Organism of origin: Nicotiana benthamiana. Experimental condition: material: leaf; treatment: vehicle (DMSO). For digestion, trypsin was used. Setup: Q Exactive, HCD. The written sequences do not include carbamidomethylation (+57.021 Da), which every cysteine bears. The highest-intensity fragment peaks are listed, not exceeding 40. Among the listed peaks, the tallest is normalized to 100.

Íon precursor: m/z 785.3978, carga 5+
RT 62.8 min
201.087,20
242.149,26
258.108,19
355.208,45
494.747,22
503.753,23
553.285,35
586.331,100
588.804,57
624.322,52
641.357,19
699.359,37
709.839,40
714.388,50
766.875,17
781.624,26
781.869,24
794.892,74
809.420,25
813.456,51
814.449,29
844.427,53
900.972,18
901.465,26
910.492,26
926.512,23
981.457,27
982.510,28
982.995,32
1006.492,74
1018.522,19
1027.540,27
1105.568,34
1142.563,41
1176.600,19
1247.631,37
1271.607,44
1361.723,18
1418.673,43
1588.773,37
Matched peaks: y3 +HAK at 355.21, y6 +CAI at 699.36, y9 +TNL at 1027.54, y10 +D at 1142.56, y11 +E at 1271.61, y12 +F at 1418.67, y12++ at 709.84, y14 +GL at 1588.77, y14++ at 794.89, y15++ +V at 844.43, y16++ +L at 900.97, y17++ +Y at 982.51, b9 at 1006.49, b9++ at 503.75, b10 +V at 1105.57, b10++ at 553.29, b11 +A at 1176.60, b11++ at 588.80, b12 +A at 1247.63, b12++ at 624.32, b15++ +LQE at 809.42, b9-H2O++ at 494.75, int EA at 201.09, int LQ at 242.15, int QE at 258.11
Ranking:
1. TDLRFQSSAVAALQEAAEAYLVGLFEDTNLCAIHAK (high)
Modified residues: only the fixed ones | Formula: C173H272N46O56S | Theoretical neutral mass: 3921.9571 Da | Precursor error: -1.1 ppm | Bond coverage: 15 of 35 | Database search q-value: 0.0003 | Measured neutral mass: 3921.953 Da | Order not shown by the fragments: T1-A9, L13-E15, A16-A19, G23-L24, T28-L30, C31-I33, H34-K36